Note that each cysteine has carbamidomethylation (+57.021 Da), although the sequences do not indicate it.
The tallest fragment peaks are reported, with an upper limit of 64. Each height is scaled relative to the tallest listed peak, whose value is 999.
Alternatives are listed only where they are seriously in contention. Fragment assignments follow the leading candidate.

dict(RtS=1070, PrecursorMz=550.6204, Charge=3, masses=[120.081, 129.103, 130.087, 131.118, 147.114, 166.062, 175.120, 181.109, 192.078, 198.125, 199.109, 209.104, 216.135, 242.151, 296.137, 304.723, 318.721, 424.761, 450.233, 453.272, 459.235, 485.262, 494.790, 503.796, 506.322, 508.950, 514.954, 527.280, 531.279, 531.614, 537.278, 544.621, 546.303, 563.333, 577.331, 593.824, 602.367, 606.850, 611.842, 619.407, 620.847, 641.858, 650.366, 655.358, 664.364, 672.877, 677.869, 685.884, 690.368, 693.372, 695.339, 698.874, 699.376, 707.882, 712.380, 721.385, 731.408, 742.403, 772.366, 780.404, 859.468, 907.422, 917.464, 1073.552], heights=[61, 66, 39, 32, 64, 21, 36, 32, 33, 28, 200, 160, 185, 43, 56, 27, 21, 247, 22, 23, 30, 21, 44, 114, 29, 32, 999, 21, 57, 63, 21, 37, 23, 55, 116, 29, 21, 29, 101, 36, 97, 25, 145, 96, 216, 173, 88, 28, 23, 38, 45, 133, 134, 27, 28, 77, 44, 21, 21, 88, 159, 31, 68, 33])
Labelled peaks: [(175.120, "y(1)+"), (546.303, "y(5)+"), (693.372, "y(6)+"), (780.404, "y(7)+"), (917.464, "y(8)+"), (459.235, "y(8)++"), (1073.552, "y(10)+"), (537.278, "y(10)++"), (593.824, "y(11)++"), (677.869, "y(13)++"), (721.385, "y(14)++"), (209.104, "b(2)+"), (296.137, "b(3)+"), (450.233, "y(8)-H2O++"), (712.380, "y(14)-H2O++"), (181.109, "a(2)+"), (544.621, "parent-H2O+++"), (120.081, "immonium F")]
Leading candidate: AHSPALGVHSFSGVQR [0.99]
Mods: none
Elemental formula: C72H112N24O21
Intensity explained: 18%
Cleavages seen: 9 of 15
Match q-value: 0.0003
Taxon: Homo sapiens
Precursor neutral mass: 1648.839 Da
Order taken from the database: A1-H2, P4-A5, G7-V8, S12-Q15

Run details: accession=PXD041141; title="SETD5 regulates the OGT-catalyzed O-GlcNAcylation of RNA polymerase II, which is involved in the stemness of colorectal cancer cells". Sample source (organism): Homo sapiens. The sample: strain: HEK293T; material: cells, anti-FLAG immunoprecipitate (SETD5 gel band); genotype: Flag-SETD5 and OGT overexpression; treatment: Thiamet-G (OGA inhibitor); extract: anti-FLAG immunoprecipitation, in-gel tryptic digest. Protein cleavage by trypsin. Spectra were recorded on Orbitrap Fusion Lumos using HCD fragmentation.